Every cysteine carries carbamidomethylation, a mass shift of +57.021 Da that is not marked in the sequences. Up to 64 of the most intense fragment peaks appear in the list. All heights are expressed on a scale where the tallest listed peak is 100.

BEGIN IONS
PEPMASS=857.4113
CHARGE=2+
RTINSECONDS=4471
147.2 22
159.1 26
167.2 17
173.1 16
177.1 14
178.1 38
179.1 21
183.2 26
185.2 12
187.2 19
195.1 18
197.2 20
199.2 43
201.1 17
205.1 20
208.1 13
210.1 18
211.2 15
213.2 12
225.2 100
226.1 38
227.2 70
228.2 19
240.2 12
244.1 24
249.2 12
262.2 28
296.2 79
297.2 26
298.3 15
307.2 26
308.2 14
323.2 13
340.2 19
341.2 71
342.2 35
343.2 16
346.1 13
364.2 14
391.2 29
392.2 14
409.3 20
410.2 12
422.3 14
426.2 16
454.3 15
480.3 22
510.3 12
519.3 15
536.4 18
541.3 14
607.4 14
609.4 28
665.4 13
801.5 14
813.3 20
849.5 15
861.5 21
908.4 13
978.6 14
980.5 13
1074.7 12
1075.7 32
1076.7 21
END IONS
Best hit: FGGEFTPELQ(+0.98)ANFQK, probability 0.95
Elemental formula: C79H112N18O25
Mass error: +2.0 ppm
Matched intensity: 21%
Backbone bonds with an ion: 9 of 14
Precursor neutral mass: 1712.808 Da
Peak labels: 147.2 [y1], 177.1 [a2], 187.2 [b2-H2O], 205.1 [b2], 244.1 [b3-H2O], 262.2 [b3], 391.2 [b4], 422.3 [y3], 510.3 [a5], 519.3 [y4-NH3], 536.4 [y4], 607.4 [y5], 849.5 [y7], 978.6 [y8 or b9], 1075.7 [y9], 1076.7 [y9 iso1]

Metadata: The digesting enzyme was trypsin. Dissociation method: HCD. Fragments were measured at unit resolution, so match them within 0.5 m/z.